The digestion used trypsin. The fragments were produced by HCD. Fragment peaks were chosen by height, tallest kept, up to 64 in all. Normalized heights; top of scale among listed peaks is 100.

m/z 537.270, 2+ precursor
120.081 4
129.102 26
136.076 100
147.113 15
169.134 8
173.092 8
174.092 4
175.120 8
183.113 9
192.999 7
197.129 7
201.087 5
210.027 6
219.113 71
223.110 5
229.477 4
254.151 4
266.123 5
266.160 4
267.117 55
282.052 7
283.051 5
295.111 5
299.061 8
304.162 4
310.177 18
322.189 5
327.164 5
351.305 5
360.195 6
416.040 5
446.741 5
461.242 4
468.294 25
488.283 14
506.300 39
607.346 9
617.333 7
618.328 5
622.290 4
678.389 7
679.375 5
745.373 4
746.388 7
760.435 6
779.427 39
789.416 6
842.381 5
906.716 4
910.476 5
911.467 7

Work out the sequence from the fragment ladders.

Precursor at m/z 537.270 and 2+, hence neutral mass 1072.525 Da.

y ions read from the C-terminal end; the starting point is water plus a proton (19.018):
y1 147.113: +128.095 = K
y2 310.177: +163.064 = Y
y4 506.300: +196.123 = a gap (could be P + V, in either order)
y5 607.346: +101.046 = T
y6 678.389: +71.043 = A
y7 779.427: +101.038 = T
y8 910.476: +131.049 = M
MH+ minus the last y ion: 163.06 = Y

Reading, N- to C-terminus: YMTAT[gap 196.123]YK (unresolved stretches are given as masses).

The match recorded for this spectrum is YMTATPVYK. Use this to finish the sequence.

196.123 Da is PV, whose residues add up to 196.121.
Its calculated mass is 1072.526 Da, and the precursor gives 1072.525.

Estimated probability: 99%
Ions assigned:
y1: 147.113
y2: 310.177
y4: 506.300
y5: 607.346
y6: 678.389
y7: 779.427
y8: 910.476
b2: 295.111
y1-H2O: 129.102
y8-H2O 2+: 446.741
a2: 267.117
internal-PV-CO: 169.134
internal-TA: 173.092
internal-PV: 197.129
internal-PVY: 360.195
internal-TPVY: 461.242
immonium Y: 136.076